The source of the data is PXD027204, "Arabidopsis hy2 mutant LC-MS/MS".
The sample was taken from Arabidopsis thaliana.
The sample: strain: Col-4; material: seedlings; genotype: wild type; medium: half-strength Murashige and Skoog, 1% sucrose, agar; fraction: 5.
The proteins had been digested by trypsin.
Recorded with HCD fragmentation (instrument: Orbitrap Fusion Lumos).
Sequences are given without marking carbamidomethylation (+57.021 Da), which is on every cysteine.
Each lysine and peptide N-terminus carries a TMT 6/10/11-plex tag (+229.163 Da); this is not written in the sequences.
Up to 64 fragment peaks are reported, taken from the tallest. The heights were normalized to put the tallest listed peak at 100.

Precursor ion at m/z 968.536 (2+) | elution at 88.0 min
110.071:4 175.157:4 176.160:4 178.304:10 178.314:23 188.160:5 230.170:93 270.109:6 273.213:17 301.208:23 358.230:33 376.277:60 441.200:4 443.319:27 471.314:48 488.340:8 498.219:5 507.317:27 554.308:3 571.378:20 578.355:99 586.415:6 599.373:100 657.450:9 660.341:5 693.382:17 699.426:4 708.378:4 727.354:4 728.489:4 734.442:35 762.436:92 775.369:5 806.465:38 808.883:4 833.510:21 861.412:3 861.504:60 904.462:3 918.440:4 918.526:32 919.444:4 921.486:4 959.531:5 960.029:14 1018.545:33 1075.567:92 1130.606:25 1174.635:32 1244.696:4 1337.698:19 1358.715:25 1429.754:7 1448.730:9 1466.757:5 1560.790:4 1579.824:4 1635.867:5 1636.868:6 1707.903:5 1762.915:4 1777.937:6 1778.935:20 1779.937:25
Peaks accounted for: 376.277: y1+ +K, 507.317: y2+ +M, 578.355: y3+ +A, 693.382: y4+ +D, 806.465: y5+ +L, 921.486: y6+ +D, 1018.545: y7+ +P, 1075.567: y8+ +G, 1174.635: y9+ +V, 1337.698: y10+ +Y, 1635.867: y13+ +GLQ, 301.208: b1+ +A, 358.230: b2+ +G, 471.314: b3+ +L, 599.373: b4+ +Q, 762.436: b5+ +Y, 861.504: b6+ +V, 918.526: b7+ +G, 1130.606: b9+ +PD, 1358.715: b11+ +LD, 1429.754: b12+ +A, 1560.790: b13+ +M, 904.462: y6-NH3+, 660.341: y10-H2O++, 1448.730: y11-NH3+, 273.213: a1+, 443.319: a3+, 571.378: a4+, 734.442: a5+, 833.510: a6+, 959.531: precursor-H2O++, 960.029: precursor-NH3++, 270.109: internal-GPD, 441.200: internal-PDLD, 230.170: cleaved tag, 1636.868: y13+ M+1
Top candidate: AGLQYVGPDLDAMK
Chance of being right: 99%
Modifications: only the fixed ones | Calculated mass: 1935.0541 Da | Share of listed intensity explained: 86% | Bond coverage: 13 of 13 | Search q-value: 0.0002 | Measured neutral mass: 1935.057 Da